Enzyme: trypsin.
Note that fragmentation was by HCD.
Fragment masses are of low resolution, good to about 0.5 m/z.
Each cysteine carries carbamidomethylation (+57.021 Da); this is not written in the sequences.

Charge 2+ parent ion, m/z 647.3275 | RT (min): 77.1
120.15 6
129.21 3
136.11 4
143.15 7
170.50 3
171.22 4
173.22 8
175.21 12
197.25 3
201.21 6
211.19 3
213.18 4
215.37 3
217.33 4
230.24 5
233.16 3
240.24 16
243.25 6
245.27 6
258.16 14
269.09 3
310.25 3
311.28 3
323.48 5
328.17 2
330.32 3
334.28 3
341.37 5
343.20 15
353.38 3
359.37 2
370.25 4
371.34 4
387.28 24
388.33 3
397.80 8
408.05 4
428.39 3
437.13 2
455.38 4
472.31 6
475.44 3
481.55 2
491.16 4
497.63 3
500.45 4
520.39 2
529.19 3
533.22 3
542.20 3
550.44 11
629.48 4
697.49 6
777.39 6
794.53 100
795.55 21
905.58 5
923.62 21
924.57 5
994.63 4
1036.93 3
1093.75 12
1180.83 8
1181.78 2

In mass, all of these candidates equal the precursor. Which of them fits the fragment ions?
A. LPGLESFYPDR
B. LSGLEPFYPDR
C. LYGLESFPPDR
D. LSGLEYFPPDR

B
Matched b and y ion counts: 7 for A, 14 for B, 5 for C and 12 for D.

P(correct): 0.99
Marked peaks: immonium F at 120.15, immonium Y at 136.11, a2 at 173.22, y1 at 175.21, b2 at 201.21, a3 at 230.24, b3-H2O at 240.24, b3 at 258.16, a4 at 343.20, b4-H2O at 353.38, y3-NH3 at 370.25, y3 at 387.28, y3 iso1 at 388.33, y6^2+ at 397.80, b5 at 500.45, y4 at 550.44, y5 at 697.49, y6 at 794.53, y6 iso1 at 795.55, y7-H2O at 905.58, y7 at 923.62, y7 iso1 at 924.57, y9 at 1093.75, y10 at 1180.83, y10 iso1 at 1181.78